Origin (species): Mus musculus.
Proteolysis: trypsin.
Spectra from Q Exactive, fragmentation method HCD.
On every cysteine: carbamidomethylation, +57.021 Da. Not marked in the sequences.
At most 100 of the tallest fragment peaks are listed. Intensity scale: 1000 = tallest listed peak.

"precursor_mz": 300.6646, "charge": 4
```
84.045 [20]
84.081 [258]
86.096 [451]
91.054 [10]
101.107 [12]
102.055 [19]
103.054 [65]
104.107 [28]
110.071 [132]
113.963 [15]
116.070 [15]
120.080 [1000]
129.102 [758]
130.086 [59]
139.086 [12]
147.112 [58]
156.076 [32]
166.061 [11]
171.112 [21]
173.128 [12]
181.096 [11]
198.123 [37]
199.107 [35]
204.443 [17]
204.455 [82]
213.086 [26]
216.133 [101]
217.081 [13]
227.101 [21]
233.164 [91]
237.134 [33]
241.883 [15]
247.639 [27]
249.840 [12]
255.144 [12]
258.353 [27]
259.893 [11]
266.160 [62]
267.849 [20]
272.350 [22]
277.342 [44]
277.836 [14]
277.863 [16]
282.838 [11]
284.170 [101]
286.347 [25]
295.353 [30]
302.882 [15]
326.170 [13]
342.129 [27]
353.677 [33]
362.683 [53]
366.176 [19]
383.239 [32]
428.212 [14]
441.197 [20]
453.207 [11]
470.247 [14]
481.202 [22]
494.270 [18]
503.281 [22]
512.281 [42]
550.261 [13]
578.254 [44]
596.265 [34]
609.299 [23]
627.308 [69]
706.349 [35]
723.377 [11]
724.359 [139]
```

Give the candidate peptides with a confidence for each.
FISKPN[Deamidated]EVHK
Estimated confidence: very high, 99%

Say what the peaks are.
{"y1 +K": 147.112, "y2 +H": 284.170, "y3 +V": 383.239, "y4 +E": 512.281, "y5 +N[Deamidated]": 627.308, "y6 +P": 724.359, "y6++": 362.683, "y8++ +SK": 470.247, "y1-H2O": 129.102, "y1-NH3": 130.086, "y2-H2O": 266.160, "y4-H2O": 494.270, "y4-H2O++": 247.639, "y5-H2O": 609.299, "y6-H2O": 706.349, "y6-H2O++": 353.677, "a2": 233.164, "internal-SK-H2O": 198.123, "internal-PN[Deamidated]": 213.086, "internal-SK": 216.133, "internal-VH": 237.134, "internal-PN[Deamidated]E": 342.129, "internal-EVH": 366.176, "internal-SKPN[Deamidated]": 428.212, "internal-PN[Deamidated]EV": 441.197, "internal-N[Deamidated]EVH": 481.202, "internal-PN[Deamidated]EVH": 578.254, "E-H2O immonium": 84.045, "K-NH3 immonium": 84.081, "L/I immonium": 86.096, "K immonium": 101.107, "E immonium": 102.055, "H immonium": 110.071, "F immonium": 120.080}

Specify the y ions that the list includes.
y1, y2, y3, y4, y5, y6 and y8.

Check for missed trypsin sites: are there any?
No.